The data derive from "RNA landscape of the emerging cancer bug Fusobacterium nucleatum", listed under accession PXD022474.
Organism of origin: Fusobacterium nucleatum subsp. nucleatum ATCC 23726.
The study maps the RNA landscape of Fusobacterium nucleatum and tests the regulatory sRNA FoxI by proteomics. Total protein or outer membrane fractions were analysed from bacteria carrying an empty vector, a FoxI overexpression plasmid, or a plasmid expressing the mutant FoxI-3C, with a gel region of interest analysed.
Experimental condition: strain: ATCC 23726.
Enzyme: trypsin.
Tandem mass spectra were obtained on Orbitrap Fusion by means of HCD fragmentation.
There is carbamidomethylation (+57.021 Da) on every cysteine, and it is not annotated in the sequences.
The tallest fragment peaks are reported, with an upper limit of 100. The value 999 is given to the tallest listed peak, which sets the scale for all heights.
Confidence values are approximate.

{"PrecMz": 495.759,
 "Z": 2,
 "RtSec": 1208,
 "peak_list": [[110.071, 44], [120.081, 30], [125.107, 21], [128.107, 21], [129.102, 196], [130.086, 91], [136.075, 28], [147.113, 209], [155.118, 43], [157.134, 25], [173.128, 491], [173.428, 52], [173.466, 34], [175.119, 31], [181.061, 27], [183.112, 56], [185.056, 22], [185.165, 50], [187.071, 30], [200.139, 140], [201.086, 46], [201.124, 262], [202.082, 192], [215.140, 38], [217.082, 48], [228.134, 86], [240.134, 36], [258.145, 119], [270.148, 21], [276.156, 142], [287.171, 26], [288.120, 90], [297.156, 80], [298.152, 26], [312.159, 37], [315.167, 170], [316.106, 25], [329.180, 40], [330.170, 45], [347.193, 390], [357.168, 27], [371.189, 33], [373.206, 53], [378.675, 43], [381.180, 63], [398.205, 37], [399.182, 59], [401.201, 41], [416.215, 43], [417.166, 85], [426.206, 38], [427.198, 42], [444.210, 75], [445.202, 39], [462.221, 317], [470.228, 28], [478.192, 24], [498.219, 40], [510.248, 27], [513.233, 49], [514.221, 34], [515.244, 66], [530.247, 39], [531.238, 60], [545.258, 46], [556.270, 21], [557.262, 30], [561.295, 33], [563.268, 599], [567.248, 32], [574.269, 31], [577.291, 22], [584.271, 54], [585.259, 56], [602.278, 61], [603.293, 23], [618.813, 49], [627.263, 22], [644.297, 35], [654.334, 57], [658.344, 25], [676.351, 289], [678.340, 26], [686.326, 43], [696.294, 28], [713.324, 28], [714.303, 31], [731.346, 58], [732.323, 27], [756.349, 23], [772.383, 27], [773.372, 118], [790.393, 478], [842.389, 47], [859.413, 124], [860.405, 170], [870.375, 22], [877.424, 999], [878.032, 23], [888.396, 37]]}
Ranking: {"ISNLTDAEK": 0.99}
Modifications: none
Molecular formula: C41H71N11O17
Backbone bonds with an ion: 8 of 8
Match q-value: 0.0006
Source protein: threonine ammonia-lyase (ilvA, D5RDB3)
Protein positions: 59-67
Protein's organism: Fusobacterium nucleatum
Matched peaks: 147.113 [y1 +K]; 276.156 [y2 +E]; 347.193 [y3 +A]; 462.221 [y4 +D]; 563.268 [y5 +T]; 676.351 [y6 +L]; 790.393 [y7 +N]; 877.424 [y8 +S]; 201.124 [b2 +IS]; 315.167 [b3 +N]; 129.102 [y1-H2O]; 130.086 [y1-NH3]; 258.145 [y2-H2O]; 329.180 [y3-H2O]; 330.170 [y3-NH3]; 444.210 [y4-H2O]; 545.258 [y5-H2O]; 658.344 [y6-H2O]; 772.383 [y7-H2O]; 773.372 [y7-NH3]; 859.413 [y8-H2O]; 860.405 [y8-NH3]; 183.112 [b2-H2O]; 297.156 [b3-H2O]; 173.128 [a2]; 287.171 [a3]; 187.071 [int(DA)]; 200.139 [int(NL-CO)]; 201.086 [int(AE)]; 202.082 [int(SN)]; 215.140 [int(LT)]; 217.082 [int(TD)]; 228.134 [int(NL)]; 288.120 [int(TDA)]; 401.201 [int(LTDA)]; 416.215 [int(SNLT)]